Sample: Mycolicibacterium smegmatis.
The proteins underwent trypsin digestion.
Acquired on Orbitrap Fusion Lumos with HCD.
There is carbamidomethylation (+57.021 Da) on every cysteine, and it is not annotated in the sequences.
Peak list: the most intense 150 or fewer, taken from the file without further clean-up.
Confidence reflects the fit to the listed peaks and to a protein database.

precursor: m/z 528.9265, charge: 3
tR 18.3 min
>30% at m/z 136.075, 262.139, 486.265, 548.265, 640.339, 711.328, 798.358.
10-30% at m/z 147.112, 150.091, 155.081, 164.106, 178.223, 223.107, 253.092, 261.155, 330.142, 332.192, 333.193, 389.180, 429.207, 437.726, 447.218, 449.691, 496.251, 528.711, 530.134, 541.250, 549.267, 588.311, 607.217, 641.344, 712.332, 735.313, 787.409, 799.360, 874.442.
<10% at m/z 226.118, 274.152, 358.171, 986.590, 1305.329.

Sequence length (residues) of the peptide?
A total of 15 residues.

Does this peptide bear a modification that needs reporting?
No, nothing to report.

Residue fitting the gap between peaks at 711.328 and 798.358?
With a residue mass of 87.032, serine (S) matches the gap of 87.030.

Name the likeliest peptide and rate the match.
KTGQAPGFSYTDANK (confidence 99%)

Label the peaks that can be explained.
m/z 136.075: imm Y
m/z 147.112: y1
m/z 155.081: PG internal
m/z 226.118: APG internal
m/z 261.155: y2
m/z 332.192: y3
m/z 333.193: y3 M+1
m/z 358.171: TGQA internal
m/z 389.180: PGFS internal
m/z 429.207: y4-18
m/z 437.726: b9^2
m/z 447.218: y4
m/z 486.265: b5
m/z 541.250: y10-18^2
m/z 548.265: y5
m/z 549.267: y5 M+1
m/z 640.339: b7
m/z 641.344: b7 M+1
m/z 711.328: y6
m/z 712.332: y6 M+1
m/z 787.409: b8
m/z 798.358: y7
m/z 799.360: y7 M+1
m/z 874.442: b9

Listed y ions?
y1, y2, y3, y4, y5, y6 and y7.

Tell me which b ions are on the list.
b5, b7, b8 and b9.